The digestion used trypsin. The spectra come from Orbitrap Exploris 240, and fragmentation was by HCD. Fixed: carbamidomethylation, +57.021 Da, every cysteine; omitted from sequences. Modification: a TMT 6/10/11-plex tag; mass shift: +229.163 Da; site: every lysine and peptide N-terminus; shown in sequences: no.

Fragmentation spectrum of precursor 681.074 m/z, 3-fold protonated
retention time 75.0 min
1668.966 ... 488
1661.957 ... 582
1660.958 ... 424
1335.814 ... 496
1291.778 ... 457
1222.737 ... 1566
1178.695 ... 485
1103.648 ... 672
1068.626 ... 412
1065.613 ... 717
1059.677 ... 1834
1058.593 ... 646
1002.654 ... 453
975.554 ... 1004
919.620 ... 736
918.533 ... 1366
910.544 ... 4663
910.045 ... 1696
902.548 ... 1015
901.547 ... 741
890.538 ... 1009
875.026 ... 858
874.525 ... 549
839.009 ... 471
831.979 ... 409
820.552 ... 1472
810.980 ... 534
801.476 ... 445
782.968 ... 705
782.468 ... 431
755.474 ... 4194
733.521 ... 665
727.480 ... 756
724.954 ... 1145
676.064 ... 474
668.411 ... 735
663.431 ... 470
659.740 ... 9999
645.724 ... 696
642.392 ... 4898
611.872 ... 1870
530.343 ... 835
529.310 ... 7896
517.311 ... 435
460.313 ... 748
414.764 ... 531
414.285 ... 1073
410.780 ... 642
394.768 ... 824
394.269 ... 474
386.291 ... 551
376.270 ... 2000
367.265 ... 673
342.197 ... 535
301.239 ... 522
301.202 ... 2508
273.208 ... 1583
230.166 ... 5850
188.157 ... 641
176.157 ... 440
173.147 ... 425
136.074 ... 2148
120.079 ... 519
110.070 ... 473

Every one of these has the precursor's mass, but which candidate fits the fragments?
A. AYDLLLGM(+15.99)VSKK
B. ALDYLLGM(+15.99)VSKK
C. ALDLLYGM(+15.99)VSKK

The answer is C. Matched b and y ions per candidate: 10 for A, 12 for B and 14 for C.

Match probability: 99%
Ion assignments:
mz,ion
376.270,y(1)
733.521,y(2)
367.265,y(2)(2+)
820.552,y(3)
410.780,y(3)(2+)
919.620,y(4)
460.313,y(4)(2+)
301.202,b(1)
414.285,b(2)
529.310,b(3)
642.392,b(4)
755.474,b(5)
918.533,b(6)
975.554,b(7)
1002.654,y(5)-CH4SO
1059.677,y(6)-CH4SO
1222.737,y(7)-CH4SO
1335.814,y(8)-CH4SO
1058.593,b(8)-CH4SO
273.208,a(1)
386.291,a(2)
727.480,a(5)
890.538,a(6)
659.740,prec-CH4SO(3+)
342.197,internal LDL
136.074,imm. Y
230.166,intact tag